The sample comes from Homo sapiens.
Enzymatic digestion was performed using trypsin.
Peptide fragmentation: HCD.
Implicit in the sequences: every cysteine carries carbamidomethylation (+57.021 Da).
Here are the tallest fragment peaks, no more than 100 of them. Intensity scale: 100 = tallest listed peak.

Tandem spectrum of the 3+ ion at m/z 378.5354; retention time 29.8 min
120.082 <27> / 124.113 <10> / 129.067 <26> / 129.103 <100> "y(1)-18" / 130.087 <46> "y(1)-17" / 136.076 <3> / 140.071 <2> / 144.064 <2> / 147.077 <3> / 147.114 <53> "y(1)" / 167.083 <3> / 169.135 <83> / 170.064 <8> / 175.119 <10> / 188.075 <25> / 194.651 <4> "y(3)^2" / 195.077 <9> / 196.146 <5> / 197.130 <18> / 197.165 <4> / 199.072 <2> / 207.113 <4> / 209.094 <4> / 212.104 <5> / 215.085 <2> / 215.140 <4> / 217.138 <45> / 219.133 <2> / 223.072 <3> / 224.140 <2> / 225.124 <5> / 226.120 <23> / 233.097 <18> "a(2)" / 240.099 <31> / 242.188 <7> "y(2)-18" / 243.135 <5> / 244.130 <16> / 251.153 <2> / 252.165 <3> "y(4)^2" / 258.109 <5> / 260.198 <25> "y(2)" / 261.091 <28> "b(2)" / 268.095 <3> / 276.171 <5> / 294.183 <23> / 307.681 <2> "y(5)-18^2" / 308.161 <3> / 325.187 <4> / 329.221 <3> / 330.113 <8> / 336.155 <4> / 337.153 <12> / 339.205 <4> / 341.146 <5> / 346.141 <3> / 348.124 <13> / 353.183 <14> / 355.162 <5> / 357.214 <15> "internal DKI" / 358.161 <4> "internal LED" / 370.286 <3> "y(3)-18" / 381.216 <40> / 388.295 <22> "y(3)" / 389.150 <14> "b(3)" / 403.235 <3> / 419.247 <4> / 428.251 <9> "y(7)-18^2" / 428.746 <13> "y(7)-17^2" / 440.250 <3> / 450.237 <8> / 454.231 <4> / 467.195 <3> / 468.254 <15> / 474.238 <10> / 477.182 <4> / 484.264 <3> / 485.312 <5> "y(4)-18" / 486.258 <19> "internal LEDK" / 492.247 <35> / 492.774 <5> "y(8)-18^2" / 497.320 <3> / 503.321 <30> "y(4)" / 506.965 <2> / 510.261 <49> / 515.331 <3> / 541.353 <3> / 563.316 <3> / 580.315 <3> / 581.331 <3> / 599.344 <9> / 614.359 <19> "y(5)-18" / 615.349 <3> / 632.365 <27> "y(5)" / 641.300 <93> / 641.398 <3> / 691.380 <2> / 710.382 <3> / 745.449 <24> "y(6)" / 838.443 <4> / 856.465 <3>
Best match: MEQLEDKIK [0.99]
Modified residues: none
Share of listed intensity explained: 37%
Backbone bonds with an ion: 7 of 8
Measured neutral mass: 1132.584 Da
Stretches of unproven order: M1-E2